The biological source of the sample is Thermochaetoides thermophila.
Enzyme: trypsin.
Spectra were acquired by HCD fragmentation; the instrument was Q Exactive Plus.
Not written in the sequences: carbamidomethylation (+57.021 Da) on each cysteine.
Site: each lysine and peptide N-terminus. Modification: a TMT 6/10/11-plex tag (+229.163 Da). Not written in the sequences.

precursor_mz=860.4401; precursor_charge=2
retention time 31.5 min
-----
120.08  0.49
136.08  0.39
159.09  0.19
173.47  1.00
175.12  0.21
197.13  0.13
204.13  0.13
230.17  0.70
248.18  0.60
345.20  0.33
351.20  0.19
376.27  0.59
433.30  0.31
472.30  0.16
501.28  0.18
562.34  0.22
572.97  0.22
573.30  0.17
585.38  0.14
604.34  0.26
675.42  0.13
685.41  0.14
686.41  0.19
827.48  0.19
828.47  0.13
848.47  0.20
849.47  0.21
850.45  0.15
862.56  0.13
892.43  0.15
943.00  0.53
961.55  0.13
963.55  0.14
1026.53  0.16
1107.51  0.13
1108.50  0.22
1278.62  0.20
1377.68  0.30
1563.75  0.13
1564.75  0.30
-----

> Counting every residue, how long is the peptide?
A total of 12 residues.

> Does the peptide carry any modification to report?
No modification to report.

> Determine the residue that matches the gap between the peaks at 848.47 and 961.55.
gap=113.08; residue=leucine or isoleucine (L/I); residue mass=113.08

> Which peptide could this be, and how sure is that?
1. DVGIAYLYCNFR, probability 0.99

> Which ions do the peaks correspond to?
175.12 → y1 +R
345.20 → b1 +D
501.28 → b3 +VG
685.41 → b5 +IA
848.47 → b6 +Y
961.55 → b7 +L
120.08 → immonium F
136.08 → immonium Y
230.17 → whole tag
849.47 → b6 isotope

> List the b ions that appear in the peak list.
b1, b3, b5, b6 and b7.